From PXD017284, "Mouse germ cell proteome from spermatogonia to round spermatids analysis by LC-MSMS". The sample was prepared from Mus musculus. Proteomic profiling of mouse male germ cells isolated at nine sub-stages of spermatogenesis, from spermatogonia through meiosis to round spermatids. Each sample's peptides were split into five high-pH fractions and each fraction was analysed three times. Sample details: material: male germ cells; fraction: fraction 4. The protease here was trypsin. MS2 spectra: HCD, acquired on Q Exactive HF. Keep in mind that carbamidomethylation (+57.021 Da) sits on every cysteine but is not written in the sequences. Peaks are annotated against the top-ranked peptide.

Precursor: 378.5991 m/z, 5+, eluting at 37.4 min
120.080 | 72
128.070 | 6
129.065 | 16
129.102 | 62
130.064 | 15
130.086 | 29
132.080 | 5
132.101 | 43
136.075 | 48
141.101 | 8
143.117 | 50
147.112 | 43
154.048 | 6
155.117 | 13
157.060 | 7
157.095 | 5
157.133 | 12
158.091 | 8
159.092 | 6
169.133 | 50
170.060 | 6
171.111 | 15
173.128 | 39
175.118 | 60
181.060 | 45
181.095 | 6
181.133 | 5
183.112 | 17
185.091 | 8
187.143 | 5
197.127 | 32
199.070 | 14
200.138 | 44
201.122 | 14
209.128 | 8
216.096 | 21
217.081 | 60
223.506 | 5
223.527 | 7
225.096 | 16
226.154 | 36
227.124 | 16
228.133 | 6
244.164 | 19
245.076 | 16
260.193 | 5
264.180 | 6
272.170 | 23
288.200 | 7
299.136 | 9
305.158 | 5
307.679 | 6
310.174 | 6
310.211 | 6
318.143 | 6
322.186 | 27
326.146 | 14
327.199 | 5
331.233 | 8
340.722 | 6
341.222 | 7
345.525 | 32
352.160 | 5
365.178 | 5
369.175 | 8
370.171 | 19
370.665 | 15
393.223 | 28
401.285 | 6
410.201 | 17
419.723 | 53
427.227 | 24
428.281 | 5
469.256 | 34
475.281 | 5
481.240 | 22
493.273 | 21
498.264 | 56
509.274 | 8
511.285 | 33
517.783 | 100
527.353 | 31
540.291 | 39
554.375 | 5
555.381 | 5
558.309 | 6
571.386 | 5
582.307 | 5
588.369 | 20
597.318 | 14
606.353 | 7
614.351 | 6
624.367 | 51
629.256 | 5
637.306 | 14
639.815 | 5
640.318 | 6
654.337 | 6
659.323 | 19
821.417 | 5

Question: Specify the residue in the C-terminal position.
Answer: Arginine, i.e. R.

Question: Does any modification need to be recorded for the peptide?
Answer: No reportable modification.

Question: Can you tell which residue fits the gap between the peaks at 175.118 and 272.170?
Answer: Measured gap 97.052 versus residue mass 97.053: a match to proline (P).

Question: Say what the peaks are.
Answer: 175.118 [y1 +R]; 272.170 [y2 +P]; 614.351 [y4 +WR]; 307.679 [y4²⁺]; 419.723 [y6²⁺ +SH]; 469.256 [y7²⁺ +V]; 517.783 [y8²⁺ +P]; 345.525 [y8³⁺]; 582.307 [y9²⁺ +E]; 639.815 [y10²⁺ +D]; 226.154 [b2 +KP]; 157.095 [b3²⁺ +S]; 427.227 [b4 +N]; 498.264 [b5 +A]; 158.091 [y1-NH3]; 597.318 [y4-NH3]; 821.417 [y6-NH3]; 509.274 [y8-NH3²⁺]; 209.128 [b2-NH3]; 410.201 [b4-NH3]; 481.240 [b5-NH3]; 299.136 [PSN internal]; 370.171 [PSNA internal]; 159.092 [imm W]; 640.318 [y10²⁺ 13C]

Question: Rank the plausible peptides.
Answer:
- KPSNALDEPVSHWRPR	very strong

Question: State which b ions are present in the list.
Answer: b2, b3, b4 and b5.

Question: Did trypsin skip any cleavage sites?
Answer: It has none.

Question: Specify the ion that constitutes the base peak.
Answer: m/z 517.783: y8²⁺, the last 8 residues (PVSHWRPR), charge 2+.